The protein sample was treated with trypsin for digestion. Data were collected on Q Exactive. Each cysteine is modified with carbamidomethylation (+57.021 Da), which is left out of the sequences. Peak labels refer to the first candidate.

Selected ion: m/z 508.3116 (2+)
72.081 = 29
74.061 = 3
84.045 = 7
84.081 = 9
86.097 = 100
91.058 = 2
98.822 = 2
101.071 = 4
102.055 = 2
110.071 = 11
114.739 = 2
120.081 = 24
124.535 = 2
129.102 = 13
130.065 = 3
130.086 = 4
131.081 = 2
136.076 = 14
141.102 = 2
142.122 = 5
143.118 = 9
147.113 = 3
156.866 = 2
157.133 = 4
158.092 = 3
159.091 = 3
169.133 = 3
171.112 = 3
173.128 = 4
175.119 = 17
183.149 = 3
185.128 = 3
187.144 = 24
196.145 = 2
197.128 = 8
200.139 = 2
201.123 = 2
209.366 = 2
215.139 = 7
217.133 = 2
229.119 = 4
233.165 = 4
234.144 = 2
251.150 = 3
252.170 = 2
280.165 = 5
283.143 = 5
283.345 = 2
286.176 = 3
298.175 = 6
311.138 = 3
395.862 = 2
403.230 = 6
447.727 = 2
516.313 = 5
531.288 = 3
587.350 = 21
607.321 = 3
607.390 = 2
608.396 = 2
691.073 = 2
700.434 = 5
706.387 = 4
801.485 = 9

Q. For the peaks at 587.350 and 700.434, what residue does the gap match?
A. The residue matching the gap of 113.084 is leucine or isoleucine (L/I), residue mass 113.084.

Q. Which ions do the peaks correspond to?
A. 74.061 (imm. T); 86.097 (imm. L/I); 157.133 (internal IA-CO); 158.092 (y1-NH3); 175.119 (y1); 185.128 (internal IA); 187.144 (a2); 197.128 (b2-H2O); 201.123 (internal LD-CO); 215.139 (b2); 229.119 (internal LD); 286.176 (internal TIA); 298.175 (b3-H2O); 403.230 (y3); 516.313 (y4); 587.350 (y5); 700.434 (y6); 801.485 (y7)

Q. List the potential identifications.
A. {"ITTIAILDR": "99%"}

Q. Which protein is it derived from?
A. Cadherin 2 (cdh2, A0A8C4HR34), residues 557 to 565.